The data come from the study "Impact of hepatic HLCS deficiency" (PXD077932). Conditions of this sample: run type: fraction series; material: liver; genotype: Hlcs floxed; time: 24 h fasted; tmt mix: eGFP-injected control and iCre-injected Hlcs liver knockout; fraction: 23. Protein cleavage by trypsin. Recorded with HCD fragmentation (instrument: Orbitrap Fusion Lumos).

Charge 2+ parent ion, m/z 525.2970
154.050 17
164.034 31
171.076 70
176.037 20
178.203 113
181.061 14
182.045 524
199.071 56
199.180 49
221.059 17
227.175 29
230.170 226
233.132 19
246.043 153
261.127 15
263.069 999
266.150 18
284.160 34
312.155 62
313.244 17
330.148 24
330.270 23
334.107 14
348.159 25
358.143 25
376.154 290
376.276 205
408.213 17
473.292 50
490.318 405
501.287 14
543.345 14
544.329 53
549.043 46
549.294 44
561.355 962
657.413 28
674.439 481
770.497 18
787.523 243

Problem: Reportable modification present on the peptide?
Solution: Yes. Modification entry: acetylation on the N-terminus, oxidation on M1 and a TMT 6/10/11-plex tag on K7.

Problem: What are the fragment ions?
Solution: 376.276 (y1); 561.355 (y3); 674.439 (y4); 376.154 (b3); 543.345 (y3-H2O); 544.329 (y3-NH3); 657.413 (y4-NH3); 312.155 (b3-CH4SO); 358.143 (b3-H2O); 348.159 (a3); 230.170 (whole tag)

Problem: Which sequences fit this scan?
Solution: [+42.0106]-M[+15.9949]SVLQGK[+229.1629]
Est. probability: 0.95

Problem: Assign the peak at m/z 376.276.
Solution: m/z 376.276 is identified as y1, representing the last residue (K), charge 1+.